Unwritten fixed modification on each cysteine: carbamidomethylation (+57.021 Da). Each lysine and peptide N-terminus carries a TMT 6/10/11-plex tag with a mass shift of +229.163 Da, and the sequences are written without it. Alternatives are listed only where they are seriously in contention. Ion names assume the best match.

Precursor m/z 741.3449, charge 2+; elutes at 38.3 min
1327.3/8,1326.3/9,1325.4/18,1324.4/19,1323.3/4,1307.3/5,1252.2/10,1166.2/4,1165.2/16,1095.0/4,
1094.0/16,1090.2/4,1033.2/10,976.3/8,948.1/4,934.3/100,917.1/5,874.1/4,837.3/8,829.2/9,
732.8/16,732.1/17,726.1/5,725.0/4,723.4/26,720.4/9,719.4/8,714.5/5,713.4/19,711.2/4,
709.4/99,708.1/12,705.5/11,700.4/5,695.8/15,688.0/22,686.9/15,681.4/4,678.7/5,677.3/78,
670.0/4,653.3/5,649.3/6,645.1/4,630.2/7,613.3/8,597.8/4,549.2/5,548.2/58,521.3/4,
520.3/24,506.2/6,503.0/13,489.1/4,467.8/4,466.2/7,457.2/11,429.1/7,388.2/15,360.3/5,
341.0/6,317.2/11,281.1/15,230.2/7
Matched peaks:
506.2  y5
653.3  y6 +F
837.3  y8 +PS
934.3  y9 +P
467.8  y9++
317.2  b1 +S
388.2  b2 +A
548.2  b3 +C
829.2  b6 +PPS
976.3  b7 +F
489.1  y5-NH3
360.3  a2
520.3  a3
732.1  precursor-H2O++
549.2  b3 iso1
Peptide call: SACPPSFGGGCR (0.99)
Modifications: only the fixed ones | Calculated monoisotopic mass: 1480.6754 Da | Bond coverage: 6 of 11 | Organism: Homo sapiens | Cleavage: one end was not made by the enzyme | Stretches of unproven order: P5-S6, G8-R12

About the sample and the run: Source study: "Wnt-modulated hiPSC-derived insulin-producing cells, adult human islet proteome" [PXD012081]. Sample: Homo sapiens. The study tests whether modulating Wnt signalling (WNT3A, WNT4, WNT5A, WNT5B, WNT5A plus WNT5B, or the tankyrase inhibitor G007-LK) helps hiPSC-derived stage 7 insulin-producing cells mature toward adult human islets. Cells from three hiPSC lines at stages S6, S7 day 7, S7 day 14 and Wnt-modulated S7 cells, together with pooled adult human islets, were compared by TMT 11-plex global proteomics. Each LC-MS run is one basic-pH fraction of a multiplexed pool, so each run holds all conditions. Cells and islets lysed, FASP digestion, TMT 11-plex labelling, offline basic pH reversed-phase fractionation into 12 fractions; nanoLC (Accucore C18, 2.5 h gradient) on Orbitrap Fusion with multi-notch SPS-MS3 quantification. The sample: run type: fraction series; material: hiPSC-derived pancreatic endocrine cells and adult pancreatic islets (mixed in TMT pool); extract: basic pH reversed-phase peptide fraction. The enzyme used for digestion was trypsin. The instrument in this experiment was Orbitrap Fusion; ions were fragmented by CID. The fragment scans are low resolution (about ±0.5 m/z).